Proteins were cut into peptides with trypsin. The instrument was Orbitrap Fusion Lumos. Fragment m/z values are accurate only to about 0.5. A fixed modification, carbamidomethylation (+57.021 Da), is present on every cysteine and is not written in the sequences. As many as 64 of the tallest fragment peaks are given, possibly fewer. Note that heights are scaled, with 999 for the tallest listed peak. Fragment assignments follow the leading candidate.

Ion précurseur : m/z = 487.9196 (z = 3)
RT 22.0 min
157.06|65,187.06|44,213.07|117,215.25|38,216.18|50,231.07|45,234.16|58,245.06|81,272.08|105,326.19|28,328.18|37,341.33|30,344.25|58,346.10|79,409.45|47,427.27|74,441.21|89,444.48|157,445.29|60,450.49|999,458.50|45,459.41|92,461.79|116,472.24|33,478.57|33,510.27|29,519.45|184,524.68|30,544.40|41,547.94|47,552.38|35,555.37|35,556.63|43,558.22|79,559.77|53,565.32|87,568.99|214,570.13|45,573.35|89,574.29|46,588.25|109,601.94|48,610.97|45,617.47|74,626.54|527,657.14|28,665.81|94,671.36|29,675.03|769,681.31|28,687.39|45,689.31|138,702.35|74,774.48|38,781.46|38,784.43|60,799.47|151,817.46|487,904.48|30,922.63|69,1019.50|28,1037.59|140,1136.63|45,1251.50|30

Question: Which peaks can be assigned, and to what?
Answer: 234.16 [y2 +SK]; 565.32 [y5 +PPH]; 922.63 [y9]; 461.79 [y9 2+]; 1037.59 [y10 +D]; 519.45 [y10 2+]; 1136.63 [y11 +V]; 568.99 [y11 2+]; 1251.50 [y12 +D]; 626.54 [y12 2+]; 675.03 [y13 2+ +P]; 450.49 [y13 3+]; 326.19 [b3 +IPD]; 213.07 [b4 2+ +V]; 216.18 [y2-H2O]; 904.48 [y9-H2O]; 665.81 [y13-H2O 2+]; 444.48 [y13-H2O 3+]

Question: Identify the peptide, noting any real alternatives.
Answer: IPDVDGSGRPPHSK
Match confidence: confident

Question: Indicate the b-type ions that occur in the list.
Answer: b3 and b4.

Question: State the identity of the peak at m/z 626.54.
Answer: m/z 626.54 = y12 2+; the last 12 residues (DVDGSGRPPHSK), charge 2+.